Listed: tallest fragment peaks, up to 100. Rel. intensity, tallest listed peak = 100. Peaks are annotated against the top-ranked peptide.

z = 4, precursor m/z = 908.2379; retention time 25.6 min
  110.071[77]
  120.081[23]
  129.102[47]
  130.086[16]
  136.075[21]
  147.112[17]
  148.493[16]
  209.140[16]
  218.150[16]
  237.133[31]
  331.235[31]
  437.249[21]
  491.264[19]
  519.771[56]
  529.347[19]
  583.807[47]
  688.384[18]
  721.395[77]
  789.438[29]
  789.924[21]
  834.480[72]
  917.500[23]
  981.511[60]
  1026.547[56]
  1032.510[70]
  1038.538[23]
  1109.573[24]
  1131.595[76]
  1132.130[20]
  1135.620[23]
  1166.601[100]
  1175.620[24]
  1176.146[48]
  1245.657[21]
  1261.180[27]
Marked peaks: 1166.60 -> b13; 110.07 -> immonium H; 721.40 -> b8; 1131.60 -> y10; 834.48 -> b9; 1032.51 -> y9; 981.51 -> b10; 519.77 -> b11++; 1026.55 -> y20++; 129.10 -> y1-H2O; 583.81 -> b13++; 331.24 -> y3; 237.13 -> b2; 789.44 -> y7; 1109.57 -> b12; 1175.62 -> y23++; 917.50 -> y8; 1038.54 -> b11; 437.25 -> b4; 491.26 -> b10++; 688.38 -> y6; 147.11 -> y1; 209.14 -> a2; 218.15 -> y2; 130.09 -> y1-NH3
Peptide: HVTVIGGGLM[Oxidation]GAGIAQVAAATGHTVVLVDQTEDILAK with an M+1 precursor [55%] or HVTVIGGGLM[Oxidation]GAGIAQ[Deamidated]VAAATGHTVVLVDQTEDILAK [30%]
A deamidated peptide is hard to tell from a heavier isotope of the unmodified one.
Protein: Hydroxyacyl-coenzyme A dehydrogenase, mitochondrial (HADH, Q16836) | Protein's organism: Homo sapiens

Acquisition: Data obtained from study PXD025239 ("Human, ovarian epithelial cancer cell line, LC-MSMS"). Sampled organism(s): Homo sapiens. Enzyme used for proteolysis: trypsin. Spectra from Q Exactive, fragmentation method HCD.